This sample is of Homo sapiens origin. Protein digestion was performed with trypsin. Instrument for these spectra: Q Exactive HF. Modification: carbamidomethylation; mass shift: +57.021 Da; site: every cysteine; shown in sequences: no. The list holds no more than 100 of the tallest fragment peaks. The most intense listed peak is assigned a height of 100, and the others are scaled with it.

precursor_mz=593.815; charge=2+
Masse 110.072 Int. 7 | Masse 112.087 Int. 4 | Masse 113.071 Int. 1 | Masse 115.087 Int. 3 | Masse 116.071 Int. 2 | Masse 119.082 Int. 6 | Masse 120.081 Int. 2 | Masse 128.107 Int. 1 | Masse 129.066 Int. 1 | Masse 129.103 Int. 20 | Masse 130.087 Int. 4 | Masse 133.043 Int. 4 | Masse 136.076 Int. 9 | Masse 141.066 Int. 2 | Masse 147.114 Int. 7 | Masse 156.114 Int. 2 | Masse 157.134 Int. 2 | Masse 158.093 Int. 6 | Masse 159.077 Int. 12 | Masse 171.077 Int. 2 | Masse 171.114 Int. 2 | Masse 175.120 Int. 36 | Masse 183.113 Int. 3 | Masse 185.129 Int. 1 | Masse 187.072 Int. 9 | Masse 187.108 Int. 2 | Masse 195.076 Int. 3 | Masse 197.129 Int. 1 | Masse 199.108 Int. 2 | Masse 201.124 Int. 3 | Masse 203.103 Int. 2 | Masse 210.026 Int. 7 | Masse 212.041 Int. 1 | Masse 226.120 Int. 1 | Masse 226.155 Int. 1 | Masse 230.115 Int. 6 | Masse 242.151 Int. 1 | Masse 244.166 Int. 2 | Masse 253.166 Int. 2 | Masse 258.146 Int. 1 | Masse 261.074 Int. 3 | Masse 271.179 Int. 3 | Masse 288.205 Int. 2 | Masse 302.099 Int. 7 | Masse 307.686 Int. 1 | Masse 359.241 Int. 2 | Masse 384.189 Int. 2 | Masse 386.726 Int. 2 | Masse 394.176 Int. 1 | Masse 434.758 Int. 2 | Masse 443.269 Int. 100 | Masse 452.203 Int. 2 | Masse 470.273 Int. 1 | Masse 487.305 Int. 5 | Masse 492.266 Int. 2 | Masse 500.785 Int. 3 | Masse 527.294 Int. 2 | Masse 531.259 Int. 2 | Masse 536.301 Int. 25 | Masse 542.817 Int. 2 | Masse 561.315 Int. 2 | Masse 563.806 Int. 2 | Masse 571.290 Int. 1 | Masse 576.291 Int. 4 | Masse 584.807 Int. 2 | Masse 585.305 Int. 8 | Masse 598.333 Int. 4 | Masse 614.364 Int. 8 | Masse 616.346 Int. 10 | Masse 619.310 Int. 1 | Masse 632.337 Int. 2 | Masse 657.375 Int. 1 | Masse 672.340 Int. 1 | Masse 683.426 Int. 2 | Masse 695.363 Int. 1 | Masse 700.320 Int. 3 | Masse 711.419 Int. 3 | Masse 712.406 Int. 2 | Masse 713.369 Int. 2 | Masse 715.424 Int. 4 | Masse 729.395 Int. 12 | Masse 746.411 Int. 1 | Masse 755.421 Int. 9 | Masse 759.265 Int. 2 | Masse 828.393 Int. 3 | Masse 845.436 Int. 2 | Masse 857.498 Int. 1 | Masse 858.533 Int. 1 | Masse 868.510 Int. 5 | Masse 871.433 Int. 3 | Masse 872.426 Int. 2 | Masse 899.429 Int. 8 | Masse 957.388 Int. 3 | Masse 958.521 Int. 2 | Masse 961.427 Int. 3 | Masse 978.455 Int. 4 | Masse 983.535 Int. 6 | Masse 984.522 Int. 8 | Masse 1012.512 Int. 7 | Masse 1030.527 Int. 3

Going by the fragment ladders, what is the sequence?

In neutral form, the 2+ precursor at m/z 593.815 has a mass of 1185.615 Da.

y fragments, read from the C-terminus, starting with one water and one proton (19.018):
y1 175.120: +156.102 = R
y2 288.205: +113.085 = L/I
y3 359.241: +71.036 = A
y4 487.305: +128.064 = Q
y5 616.346: +129.041 = E
Subtract the last y ion from the whole peptide (MH+): 570.28 = a gap (residues unknown)

b ions: N-terminus first, starting mass one proton (1.007):
b ion 187.072: +186.065 = tentatively W, or A + D, or E + G, order unknown
b ion 302.099: +115.027 = D
b ion 571.290: +269.191 = tentatively L/I + R, order unknown
b ion 700.320: +129.030 = E
b ion 828.393: +128.073 = Q
b ion 899.429: +71.036 = A
b ion 1012.512: +113.083 = L/I
Spacing between the final b ion and MH+ minus water: 156.10 = R

Combined: [186.065 Da]D[269.191 Da]EQALR. These steps give only the mass of each gap. L = Leu or Ile.

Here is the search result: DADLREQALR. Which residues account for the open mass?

Gap 186.065 -> DA (186.064)
Gap 269.191 -> LR (269.185)
Calculated mass 1185.610 Da; observed 1185.615 Da.

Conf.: 0.99
What each peak is: y7++ at 443.27 | y1 at 175.12 | y9++ at 536.30 | a2 at 159.08 | y5 at 616.35 | b2 at 187.07 | y6-NH3 at 755.42 | b8 at 899.43 | parent-NH3++ at 585.31 | a9 at 984.52 | b3 at 302.10 | b9 at 1012.51 | y1-NH3 at 158.09 | y8-NH3 at 983.54 | y4 at 487.31 | y7-NH3 at 868.51 | Imm-R-NH3 at 112.09 | y5-H2O at 598.33 | y8++ at 500.79 | y2-NH3 at 271.18 | a8 at 871.43 | b6 at 700.32 | b7 at 828.39 | y2 at 288.21 | parent-H2O++ at 584.81 | y3 at 359.24 | y7-NH3++ at 434.76 | y8-NH3++ at 492.27 | y6++ at 386.73 | internal-AL-CO at 157.13 | y9-H2O++ at 527.29 | internal-AL at 185.13 | y4-NH3 at 470.27 | b5 at 571.29